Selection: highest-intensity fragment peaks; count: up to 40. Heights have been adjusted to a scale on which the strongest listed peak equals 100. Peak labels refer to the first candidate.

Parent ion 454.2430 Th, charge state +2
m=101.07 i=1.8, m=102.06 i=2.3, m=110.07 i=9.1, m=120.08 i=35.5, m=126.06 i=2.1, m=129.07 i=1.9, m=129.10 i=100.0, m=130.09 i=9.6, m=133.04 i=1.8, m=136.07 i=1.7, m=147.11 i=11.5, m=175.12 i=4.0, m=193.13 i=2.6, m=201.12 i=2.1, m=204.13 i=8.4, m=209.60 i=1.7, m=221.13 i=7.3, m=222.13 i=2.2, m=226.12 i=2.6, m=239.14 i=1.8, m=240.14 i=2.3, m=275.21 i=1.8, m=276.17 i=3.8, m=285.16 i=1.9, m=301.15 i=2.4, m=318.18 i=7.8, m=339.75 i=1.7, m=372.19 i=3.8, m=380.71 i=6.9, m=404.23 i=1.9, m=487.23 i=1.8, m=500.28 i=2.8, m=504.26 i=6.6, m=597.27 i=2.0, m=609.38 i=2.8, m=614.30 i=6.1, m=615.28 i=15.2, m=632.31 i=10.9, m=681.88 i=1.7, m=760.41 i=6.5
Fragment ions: 101.07 = imm Q; 120.08 = imm F; 129.10 = y1-18; 130.09 = y1-17; 147.11 = y1; 204.13 = y2; 276.17 = b2; 301.15 = y3-17; 318.18 = y3; 372.19 = y6-17^2+; 380.71 = y6^2+; 404.23 = b3; 487.23 = y4-17; 504.26 = y4; 615.28 = y5-17; 632.31 = y5; 760.41 = y6
Suggested sequence: FKQWNGK
Estimated probability: 99%
Not ruled out: nothing close
Mods: none | Theoretical neutral mass: 906.4712 Da | Precursor mass error: +0.3 ppm | Bond coverage: 6 of 6 | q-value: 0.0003 | Protein: Apoptosis-inducing factor 1, mitochondrial (AIFM1, O95831) | Protein positions: 193-199 | Species: Homo sapiens

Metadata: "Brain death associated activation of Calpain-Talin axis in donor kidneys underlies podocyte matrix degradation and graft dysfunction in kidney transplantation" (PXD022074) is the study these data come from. The sample was prepared from Homo sapiens. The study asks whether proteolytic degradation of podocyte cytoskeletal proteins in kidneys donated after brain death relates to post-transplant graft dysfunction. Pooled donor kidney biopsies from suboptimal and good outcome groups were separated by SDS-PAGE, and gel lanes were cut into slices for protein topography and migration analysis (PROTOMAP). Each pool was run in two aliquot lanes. Experimental condition: run type: fraction series; material: kidney cortex biopsy, pooled; fraction: gel slice 12. The peptides result from digestion with trypsin. The instrument in this experiment was Q Exactive HF.